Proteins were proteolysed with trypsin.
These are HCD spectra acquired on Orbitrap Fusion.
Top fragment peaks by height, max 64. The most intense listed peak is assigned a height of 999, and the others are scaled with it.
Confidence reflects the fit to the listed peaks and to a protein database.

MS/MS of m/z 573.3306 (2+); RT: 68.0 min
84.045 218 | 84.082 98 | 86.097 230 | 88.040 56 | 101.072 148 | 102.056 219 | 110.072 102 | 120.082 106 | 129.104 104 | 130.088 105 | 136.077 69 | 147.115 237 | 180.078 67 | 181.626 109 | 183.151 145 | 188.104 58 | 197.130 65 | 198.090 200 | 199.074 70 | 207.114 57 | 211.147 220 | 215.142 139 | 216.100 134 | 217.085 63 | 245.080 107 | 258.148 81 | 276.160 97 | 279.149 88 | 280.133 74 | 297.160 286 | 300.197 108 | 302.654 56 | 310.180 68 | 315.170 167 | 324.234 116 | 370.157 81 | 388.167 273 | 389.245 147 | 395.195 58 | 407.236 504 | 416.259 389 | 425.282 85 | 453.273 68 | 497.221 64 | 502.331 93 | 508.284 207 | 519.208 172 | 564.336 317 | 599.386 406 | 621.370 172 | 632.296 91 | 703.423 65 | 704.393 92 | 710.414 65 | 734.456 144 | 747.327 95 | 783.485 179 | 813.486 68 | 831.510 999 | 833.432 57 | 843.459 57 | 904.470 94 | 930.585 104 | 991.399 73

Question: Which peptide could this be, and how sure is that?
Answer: QSVPLLTPYK
Match confidence: almost certain
Also possible: nothing close

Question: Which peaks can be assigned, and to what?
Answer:
84.045,Q-NH3 immonium
84.082,K-NH3 immonium
86.097,L/I immonium
101.072,a1
129.104,y1-H2O
130.088,y1-NH3
136.077,Y immonium
147.115,y1
183.151,int(PL-CO)
188.104,a2
197.130,int(VP)
198.090,b2-H2O
199.074,b2-NH3
211.147,int(PL)
215.142,int(LT)
216.100,b2
297.160,b3-H2O
310.180,y2
315.170,b3
324.234,int(PLL)
395.195,b4-NH3
407.236,y3
416.259,y7++
425.282,int(PLLT)
508.284,y4
564.336,prec-H2O++
621.370,y5
734.456,y6
831.510,y7
930.585,y8

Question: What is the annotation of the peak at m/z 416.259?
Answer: What appears at m/z 416.259 is y7++, namely the last 7 residues (PLLTPYK), charge 2+.

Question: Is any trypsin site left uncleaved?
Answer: None.

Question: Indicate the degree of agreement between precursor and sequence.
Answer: Theoretical m/z 573.3319; mass error -2.2 ppm.